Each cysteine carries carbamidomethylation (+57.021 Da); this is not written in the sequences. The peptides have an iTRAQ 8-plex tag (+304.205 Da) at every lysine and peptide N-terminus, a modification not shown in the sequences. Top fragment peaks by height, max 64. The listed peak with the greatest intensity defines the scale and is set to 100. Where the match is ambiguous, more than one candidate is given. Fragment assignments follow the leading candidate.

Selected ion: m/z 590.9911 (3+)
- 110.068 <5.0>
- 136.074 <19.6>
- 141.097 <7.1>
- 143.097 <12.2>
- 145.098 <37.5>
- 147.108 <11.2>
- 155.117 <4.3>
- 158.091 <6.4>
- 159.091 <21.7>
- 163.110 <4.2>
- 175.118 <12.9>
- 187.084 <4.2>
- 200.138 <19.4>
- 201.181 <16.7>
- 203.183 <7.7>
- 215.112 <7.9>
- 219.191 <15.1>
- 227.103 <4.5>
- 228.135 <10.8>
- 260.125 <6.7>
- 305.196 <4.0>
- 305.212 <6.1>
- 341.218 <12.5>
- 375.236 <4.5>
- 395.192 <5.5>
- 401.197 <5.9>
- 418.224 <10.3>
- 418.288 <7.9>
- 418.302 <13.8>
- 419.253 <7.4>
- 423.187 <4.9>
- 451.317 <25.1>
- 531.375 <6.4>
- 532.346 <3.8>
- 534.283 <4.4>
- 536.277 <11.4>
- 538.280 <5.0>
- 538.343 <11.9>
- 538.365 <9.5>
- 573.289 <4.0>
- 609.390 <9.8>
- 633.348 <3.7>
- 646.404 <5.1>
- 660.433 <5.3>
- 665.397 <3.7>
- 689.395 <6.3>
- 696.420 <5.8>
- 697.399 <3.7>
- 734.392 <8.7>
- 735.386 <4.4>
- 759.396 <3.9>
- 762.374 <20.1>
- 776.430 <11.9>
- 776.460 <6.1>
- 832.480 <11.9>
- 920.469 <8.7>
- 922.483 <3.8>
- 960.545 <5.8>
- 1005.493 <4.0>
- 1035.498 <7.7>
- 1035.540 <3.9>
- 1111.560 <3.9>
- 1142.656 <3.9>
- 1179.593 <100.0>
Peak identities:
m/z 175.12: y1 +R
m/z 375.24: y3 +TV
m/z 689.40: y6 +VNT
m/z 776.43: y7 +S
m/z 1111.56: y10 +DGY
m/z 418.30: b1 +L
m/z 531.38: b2 +L
m/z 660.43: b3 +E
m/z 832.48: b5 +DG
m/z 158.09: y1-NH3
m/z 573.29: y5-NH3
m/z 759.40: y7-NH3
m/z 922.48: y8-NH3
m/z 136.07: Y immonium
m/z 305.21: cleaved tag
Peptide call: LLEDGYSVNTTVR (confidence 99%)
Modifications: only the fixed ones
Chemical formula: C70[13C]7H127N20[15N]O26
Calculated mass: 1769.9466 Da
Intensity explained: 19%
Cleavages seen: 8 of 12
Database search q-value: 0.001
Order taken from the database: D4-G5, V8-T10, T11-V12

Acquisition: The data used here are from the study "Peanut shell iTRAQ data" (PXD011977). The sample under study is from Arachis hypogaea. The sample: run type: fraction series; material: shell; extract: high-pH reversed-phase peptide fraction; itraq channels: mixed treatment conditions. Peptides were produced with trypsin as the protease. Spectra were acquired on TripleTOF 5600.